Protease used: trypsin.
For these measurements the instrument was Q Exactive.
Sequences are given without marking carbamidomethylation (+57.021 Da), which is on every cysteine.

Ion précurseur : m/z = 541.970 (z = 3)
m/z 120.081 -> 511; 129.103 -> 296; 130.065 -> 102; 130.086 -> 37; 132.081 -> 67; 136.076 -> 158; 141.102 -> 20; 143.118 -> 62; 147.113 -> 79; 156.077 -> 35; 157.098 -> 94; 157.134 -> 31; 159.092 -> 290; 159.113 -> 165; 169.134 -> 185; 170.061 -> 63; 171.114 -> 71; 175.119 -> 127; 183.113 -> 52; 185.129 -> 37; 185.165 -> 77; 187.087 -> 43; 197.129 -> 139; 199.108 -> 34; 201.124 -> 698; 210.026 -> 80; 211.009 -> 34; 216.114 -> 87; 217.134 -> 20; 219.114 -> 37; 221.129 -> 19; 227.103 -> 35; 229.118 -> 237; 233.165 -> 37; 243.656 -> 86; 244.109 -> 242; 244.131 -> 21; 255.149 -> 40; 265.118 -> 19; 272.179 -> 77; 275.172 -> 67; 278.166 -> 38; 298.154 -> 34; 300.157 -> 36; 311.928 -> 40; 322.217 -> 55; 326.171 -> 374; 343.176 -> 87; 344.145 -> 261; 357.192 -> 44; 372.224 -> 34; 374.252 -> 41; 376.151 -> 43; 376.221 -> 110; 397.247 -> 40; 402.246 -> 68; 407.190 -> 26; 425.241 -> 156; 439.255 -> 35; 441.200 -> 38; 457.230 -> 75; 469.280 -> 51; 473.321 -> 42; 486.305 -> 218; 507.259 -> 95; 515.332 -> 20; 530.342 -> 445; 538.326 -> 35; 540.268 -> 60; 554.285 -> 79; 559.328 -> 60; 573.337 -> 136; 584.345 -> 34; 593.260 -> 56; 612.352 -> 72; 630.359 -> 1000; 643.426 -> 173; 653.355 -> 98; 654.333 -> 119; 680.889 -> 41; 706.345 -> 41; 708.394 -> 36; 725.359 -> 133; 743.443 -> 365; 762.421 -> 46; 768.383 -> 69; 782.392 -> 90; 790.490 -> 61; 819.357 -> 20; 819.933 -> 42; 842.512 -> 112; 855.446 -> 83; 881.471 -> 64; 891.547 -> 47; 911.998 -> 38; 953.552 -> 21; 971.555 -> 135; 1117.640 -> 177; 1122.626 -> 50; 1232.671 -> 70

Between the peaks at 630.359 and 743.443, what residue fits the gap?
A difference of 113.084 is observed; it matches leucine or isoleucine (L/I), residue mass 113.084.

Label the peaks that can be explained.
y1+ +R (175.119) | y4+ +PTI (486.305) | y4++ (243.656) | y5+ +S (573.337) | y6+ +G (630.359) | y7+ +L (743.443) | y7++ (372.224) | y8+ +V (842.512) | y9+ +E (971.555) | y11++ +PV (584.345) | b2+ +DL (229.118) | b3+ +D (344.145) | b4+ +L (457.230) | b5+ +P (554.285) | b6+ +V (653.355) | b7+ +E (782.392) | b8+ +V (881.471) | y4-NH3+ (469.280) | y5-H2O++ (278.166) | y6-H2O+ (612.352) | y9-H2O+ (953.552) | a2+ (201.124) | internal-DLP (326.171) | internal-DLPV (425.241) | internal-LDLP (439.255) | internal-PVEVL (538.326)

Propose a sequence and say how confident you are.
DLDLPVEVLGSPTIR - firm, 99%
Another precursor seems to contribute: VGWIADYKDPETFLGVARK (4+, m/z 542.04): y1+ (147.113) | b2+ (157.098) | b3+ (343.176) | y3+ (374.252) | y4+ (473.321) | y5+ (530.342) | y6+ (643.426) | y7+ (790.490) | y8+ (891.547) | y10+ (1117.640) | y11+ (1232.671)